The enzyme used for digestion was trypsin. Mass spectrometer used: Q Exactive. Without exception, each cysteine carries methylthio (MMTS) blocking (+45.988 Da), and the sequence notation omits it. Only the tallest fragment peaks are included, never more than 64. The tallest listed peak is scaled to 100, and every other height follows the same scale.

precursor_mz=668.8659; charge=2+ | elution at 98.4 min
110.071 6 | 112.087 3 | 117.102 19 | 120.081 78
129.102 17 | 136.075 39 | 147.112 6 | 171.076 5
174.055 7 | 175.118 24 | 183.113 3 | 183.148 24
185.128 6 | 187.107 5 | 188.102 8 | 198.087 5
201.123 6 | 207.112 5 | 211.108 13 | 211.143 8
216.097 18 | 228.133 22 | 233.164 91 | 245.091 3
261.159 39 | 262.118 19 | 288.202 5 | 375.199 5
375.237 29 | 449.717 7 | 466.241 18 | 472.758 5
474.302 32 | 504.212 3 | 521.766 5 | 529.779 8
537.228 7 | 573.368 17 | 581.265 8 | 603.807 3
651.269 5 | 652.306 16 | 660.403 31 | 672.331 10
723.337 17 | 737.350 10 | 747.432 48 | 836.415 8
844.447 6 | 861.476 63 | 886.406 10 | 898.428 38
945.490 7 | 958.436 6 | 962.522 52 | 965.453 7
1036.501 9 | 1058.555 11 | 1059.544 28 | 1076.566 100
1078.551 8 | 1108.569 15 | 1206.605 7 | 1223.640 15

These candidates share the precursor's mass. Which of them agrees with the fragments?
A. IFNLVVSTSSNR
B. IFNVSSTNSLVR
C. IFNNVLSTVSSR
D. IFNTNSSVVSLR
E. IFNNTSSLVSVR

Pick D, IFNTNSSVVSLR.

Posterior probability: 0.99
Marked peaks:
175.118 y1
288.202 y2
375.237 y3
474.302 y4
573.368 y5
660.403 y6
747.432 y7
861.476 y8
962.522 y9
1076.566 y10
1223.640 y11
261.159 b2
375.199 b3
844.447 y8-17
945.490 y9-17
472.758 y9-18^2
1058.555 y10-18
1059.544 y10-17
529.779 y10-18^2
1206.605 y11-17
603.807 y11-17^2
233.164 a2
183.113 int(SL-18)
187.107 int(SV)
188.102 int(NT-28)
198.087 int(NT-18)
201.123 int(SL)
216.097 int(NT)
262.118 int(FN)
112.087 imm(R-17)
120.081 imm(F)